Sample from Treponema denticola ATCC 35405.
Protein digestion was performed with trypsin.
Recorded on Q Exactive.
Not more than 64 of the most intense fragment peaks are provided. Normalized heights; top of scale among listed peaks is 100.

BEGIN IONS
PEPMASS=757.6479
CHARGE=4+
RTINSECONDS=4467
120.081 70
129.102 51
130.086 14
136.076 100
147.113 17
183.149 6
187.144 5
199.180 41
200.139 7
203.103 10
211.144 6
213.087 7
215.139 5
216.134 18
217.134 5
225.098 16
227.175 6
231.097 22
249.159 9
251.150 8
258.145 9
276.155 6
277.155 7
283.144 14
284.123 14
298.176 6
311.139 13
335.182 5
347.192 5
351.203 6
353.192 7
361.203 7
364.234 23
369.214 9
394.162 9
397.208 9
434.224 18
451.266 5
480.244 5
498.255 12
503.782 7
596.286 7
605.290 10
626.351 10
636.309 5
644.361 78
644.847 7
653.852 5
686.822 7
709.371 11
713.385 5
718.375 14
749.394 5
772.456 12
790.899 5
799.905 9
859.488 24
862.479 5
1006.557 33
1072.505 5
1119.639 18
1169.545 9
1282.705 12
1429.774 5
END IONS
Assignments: {"y1": 147.113, "y2": 276.155, "y3": 347.192, "y4": 434.224, "y6": 644.361, "y7": 772.456, "y8": 859.488, "y9": 1006.557, "y9++": 503.782, "y10": 1119.639, "y11": 1282.705, "y12": 1429.774, "b2": 227.175, "b3": 364.234, "b4": 451.266, "b8": 862.479, "b12++": 653.852, "b13++": 718.375, "b14++": 799.905, "y1-H2O": 129.102, "y1-NH3": 130.086, "y2-H2O": 258.145, "y6-H2O": 626.351, "b4-H2O++": 217.134, "b12-H2O++": 644.847, "b13-H2O++": 709.371, "b14-H2O++": 790.899, "a2": 199.180, "internal PL-CO": 183.149, "internal LT-CO": 187.144, "internal TE-CO": 203.103, "internal PL": 211.144, "internal TE-H2O": 213.087, "internal LT": 215.139, "internal SK": 216.134, "internal HS": 225.098, "internal TE": 231.097, "internal YL-CO": 249.159, "internal IH": 251.150, "internal YL": 277.155, "internal YF-CO": 283.144, "internal PGE": 284.123, "internal PLS": 298.176, "internal YF": 311.139, "internal HSK-H2O": 335.182, "internal HSK": 353.192, "internal PLSA": 369.214, "internal TEY": 394.162, "internal PGEL": 397.208, "internal PGELT": 498.255, "immonium F": 120.081, "immonium Y": 136.076}
Peptide call: IIHSKPGELTETEYFYLFSKPLSAEK
Assignment confidence: confident
Lower-ranked matches: none found
Modifications: none
Calculated mass: 3026.5641 Da
Intensity explained: 92%
Bond coverage: 17 of 25
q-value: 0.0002
Species: Treponema denticola